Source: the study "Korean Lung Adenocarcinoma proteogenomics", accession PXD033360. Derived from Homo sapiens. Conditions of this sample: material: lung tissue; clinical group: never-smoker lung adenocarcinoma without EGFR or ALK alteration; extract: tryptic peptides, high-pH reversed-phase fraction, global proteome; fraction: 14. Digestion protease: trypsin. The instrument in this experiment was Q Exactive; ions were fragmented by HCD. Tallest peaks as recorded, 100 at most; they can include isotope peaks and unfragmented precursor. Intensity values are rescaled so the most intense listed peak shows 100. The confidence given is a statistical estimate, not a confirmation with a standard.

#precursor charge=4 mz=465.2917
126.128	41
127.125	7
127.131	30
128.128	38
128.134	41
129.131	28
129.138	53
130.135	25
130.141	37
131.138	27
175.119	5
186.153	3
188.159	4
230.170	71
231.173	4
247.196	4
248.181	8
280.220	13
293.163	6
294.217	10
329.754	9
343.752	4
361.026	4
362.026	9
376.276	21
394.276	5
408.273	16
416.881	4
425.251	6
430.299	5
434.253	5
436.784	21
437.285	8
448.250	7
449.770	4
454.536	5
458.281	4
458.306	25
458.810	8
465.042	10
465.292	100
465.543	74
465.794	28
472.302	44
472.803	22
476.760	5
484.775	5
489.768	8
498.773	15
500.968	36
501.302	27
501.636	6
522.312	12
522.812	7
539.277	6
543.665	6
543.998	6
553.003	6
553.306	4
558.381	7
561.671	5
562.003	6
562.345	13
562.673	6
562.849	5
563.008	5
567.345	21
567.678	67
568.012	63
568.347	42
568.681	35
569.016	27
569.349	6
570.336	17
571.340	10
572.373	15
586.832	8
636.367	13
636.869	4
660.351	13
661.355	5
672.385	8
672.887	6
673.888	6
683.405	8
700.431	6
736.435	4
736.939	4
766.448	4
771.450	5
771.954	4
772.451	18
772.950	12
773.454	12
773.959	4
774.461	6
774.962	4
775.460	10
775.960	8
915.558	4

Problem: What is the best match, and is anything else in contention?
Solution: [TMT6plex]-K[TMT6plex]VEGAPTQGRK[TMT6plex] (prob. 98%)

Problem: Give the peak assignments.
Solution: precursor++++ 465.292 | precursor++++ isotope 465.543 | whole tag 230.170 | reporter ion 129.138 | b5++ 472.302 | reporter ion 126.128 | reporter ion 128.134 | reporter ion 128.128 | reporter ion 130.141 | reporter ion 127.131 | precursor++++ 2nd isotope 465.794 | reporter ion 129.131 | reporter ion 131.138 | reporter ion 130.135 | b5++ isotope 472.803 | y1 376.276 | b4++ 436.784 | b3++ 408.273 | y3-NH3 572.373 | y10++ 636.367 | b7-H2O++ 562.345 | y8++ 522.312 | b1++ 294.217 | y9++ 586.832 | b4++ isotope 437.285 | reporter ion 127.125 | y8++ isotope 522.812 | y4-NH3 700.431 | b7-H2O++ isotope 562.849 | y6-NH3++ 449.770 | y10++ isotope 636.869 | whole tag isotope 231.173 | y6 915.558 | b2++ 343.752 | y6++ 458.281